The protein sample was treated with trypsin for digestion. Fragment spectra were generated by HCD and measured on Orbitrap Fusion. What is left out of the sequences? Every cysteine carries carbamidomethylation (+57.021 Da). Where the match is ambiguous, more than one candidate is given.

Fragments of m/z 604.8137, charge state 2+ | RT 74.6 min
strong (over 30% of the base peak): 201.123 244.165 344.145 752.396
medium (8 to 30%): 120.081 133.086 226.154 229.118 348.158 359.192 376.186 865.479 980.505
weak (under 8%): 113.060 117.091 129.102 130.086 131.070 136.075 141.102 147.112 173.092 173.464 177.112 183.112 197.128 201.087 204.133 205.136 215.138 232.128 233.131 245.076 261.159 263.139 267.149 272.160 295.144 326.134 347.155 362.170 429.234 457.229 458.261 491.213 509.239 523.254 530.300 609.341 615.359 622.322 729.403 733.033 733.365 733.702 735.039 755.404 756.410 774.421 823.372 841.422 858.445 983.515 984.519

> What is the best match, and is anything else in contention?
DLDLFFVDPK - confident, 99%

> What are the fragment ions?
immonium F 120.081; y1-H2O 129.102; y1-NH3 130.086; y1 147.112; a2 201.123; y2-H2O 226.154; b2 229.118; y2 244.165; int. LF 261.159; int. FF-CO 267.149; int. FF 295.144; b3-H2O 326.134; b3 344.145; y3 359.192; int. FVD 362.170; int. DLF 376.186; a4 429.234; b4 457.229; y4 458.261; int. FFVD 509.239; int. DLFF 523.254; y6 752.396; y7 865.479; y8 980.505